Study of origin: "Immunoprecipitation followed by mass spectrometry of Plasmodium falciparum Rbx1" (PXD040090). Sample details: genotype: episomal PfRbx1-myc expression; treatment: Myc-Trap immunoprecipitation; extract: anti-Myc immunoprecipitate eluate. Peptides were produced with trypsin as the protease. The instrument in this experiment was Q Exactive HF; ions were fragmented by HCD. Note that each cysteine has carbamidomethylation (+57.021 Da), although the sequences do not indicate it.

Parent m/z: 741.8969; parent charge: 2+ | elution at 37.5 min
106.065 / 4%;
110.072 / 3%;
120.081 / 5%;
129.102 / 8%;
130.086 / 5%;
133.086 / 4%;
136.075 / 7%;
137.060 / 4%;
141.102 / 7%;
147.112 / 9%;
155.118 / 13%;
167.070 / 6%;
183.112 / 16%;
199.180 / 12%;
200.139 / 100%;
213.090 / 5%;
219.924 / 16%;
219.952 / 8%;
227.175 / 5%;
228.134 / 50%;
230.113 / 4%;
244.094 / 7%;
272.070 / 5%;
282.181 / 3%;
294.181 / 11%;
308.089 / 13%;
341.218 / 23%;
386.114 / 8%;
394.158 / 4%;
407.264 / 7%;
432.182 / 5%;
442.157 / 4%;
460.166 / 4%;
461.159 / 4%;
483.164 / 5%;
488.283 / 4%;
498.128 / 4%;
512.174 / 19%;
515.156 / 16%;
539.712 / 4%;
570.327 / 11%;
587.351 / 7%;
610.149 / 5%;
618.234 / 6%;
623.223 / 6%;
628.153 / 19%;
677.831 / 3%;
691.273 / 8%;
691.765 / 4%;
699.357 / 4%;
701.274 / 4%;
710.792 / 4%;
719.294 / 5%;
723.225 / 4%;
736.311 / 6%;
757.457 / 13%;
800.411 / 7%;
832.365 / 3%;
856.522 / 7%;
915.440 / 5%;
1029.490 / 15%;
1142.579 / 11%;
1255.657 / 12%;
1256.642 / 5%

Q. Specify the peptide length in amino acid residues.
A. 12 amino acid residues.

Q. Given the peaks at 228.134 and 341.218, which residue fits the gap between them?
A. Delta = 113.084; match: leucine or isoleucine (L/I) (residue mass 113.084).

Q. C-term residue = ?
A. Lysine [K].

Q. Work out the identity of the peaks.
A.
120.08 immonium F
129.10 y1-H2O
130.09 y1-NH3
136.08 immonium Y
147.11 y1
199.18 int. IL-CO
200.14 a2
227.18 int. IL
228.13 b2
294.18 y2
341.22 b3
394.16 int. TEY
407.26 y3
460.17 int. NDTE
570.33 y4
800.41 y6
915.44 y7
1029.49 y8
1142.58 y9
1255.66 y10

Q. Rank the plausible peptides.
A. NILLNDTEYLFK (confidence 0.99)

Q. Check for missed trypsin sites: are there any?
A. None were missed.

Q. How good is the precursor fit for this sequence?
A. From the calculated m/z, 741.8956, an error of +1.8 ppm follows.